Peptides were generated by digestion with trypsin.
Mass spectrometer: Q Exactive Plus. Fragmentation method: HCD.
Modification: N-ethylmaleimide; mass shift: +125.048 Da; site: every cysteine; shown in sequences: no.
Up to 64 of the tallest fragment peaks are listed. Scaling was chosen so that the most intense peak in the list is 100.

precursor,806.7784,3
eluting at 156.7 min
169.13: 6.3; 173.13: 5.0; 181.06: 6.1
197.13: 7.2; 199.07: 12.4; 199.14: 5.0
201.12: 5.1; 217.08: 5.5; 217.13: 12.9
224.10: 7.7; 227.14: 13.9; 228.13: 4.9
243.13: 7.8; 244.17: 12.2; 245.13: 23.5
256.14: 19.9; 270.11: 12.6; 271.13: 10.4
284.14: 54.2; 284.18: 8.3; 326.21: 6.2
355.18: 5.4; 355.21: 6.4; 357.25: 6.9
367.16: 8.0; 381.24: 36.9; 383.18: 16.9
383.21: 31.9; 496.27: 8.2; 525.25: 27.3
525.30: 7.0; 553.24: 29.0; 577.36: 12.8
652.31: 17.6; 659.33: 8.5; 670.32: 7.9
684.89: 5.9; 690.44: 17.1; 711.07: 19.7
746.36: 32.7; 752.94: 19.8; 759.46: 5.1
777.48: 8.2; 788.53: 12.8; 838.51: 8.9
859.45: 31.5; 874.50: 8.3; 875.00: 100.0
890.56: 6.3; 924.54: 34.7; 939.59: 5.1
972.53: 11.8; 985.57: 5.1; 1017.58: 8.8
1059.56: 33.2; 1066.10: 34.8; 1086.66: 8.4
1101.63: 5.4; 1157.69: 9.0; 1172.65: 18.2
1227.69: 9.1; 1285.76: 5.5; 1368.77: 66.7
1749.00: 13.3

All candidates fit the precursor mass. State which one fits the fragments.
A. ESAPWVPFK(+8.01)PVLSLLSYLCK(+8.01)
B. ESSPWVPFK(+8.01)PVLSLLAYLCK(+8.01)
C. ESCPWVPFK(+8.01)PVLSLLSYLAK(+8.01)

A.

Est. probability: 0.99
Marked peaks: y2 (383.18), y3 (496.27), y4 (659.33), y5 (746.36), y6 (859.45), y7 (972.53), y8 (1059.56), y9 (1172.65), y11 (1368.77), y11++ (684.89), y12++ (752.94), y14 (1749.00), y14++ (875.00), y15++ (924.54), y16++ (1017.58), y17++ (1066.10), y17+++ (711.07), y18++ (1101.63), b2 (217.08), b6 (670.32), b2-H2O (199.07), b3-H2O (270.11), b4-H2O (367.16), b5-H2O (553.24), b6-H2O (652.31), internal-VP-CO (169.13), internal-LS-CO (173.13), internal-VP (197.13), internal-LS (201.12), internal-PF-CO (217.13), internal-PF (245.13), internal-PW-CO (256.14), internal-PW (284.14), internal-FK(+8.01) (284.18), internal-APW (355.18), internal-PFK(+8.01) (381.24), internal-PWV (383.21), internal-PFK(+8.01)PV (577.36), internal-PFK(+8.01)PVL (690.44)